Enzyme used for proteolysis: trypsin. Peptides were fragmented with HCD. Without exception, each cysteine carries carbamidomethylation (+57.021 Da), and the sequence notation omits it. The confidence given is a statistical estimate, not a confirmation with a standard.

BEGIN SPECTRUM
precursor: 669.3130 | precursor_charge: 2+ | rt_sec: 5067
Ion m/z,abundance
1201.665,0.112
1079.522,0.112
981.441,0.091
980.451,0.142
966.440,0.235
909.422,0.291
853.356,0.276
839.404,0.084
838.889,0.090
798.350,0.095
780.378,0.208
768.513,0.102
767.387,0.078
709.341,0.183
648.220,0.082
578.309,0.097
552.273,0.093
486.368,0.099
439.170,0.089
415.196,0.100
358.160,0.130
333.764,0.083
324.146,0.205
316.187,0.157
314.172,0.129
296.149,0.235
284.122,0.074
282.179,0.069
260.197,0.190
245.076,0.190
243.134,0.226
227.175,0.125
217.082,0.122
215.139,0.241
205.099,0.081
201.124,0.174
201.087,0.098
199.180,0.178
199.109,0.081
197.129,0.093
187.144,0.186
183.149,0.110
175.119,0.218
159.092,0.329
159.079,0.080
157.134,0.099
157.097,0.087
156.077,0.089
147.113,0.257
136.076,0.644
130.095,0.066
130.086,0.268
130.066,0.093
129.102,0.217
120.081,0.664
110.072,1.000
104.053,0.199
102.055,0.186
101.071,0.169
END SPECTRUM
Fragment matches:
ion	m/z
y1	175.119
y5	578.309
y6	709.341
y7	780.378
y8	909.422
y9	980.451
b2	245.076
b3	358.160
a1	102.055
a2	217.082
int. LAE	314.172
imm M	104.053
imm F	120.081
Top hit: EDLAEAMANAFR
Probability correct: 99%
Theoretical neutral mass: 1336.6082 Da
Cleavage: one end was not made by the enzyme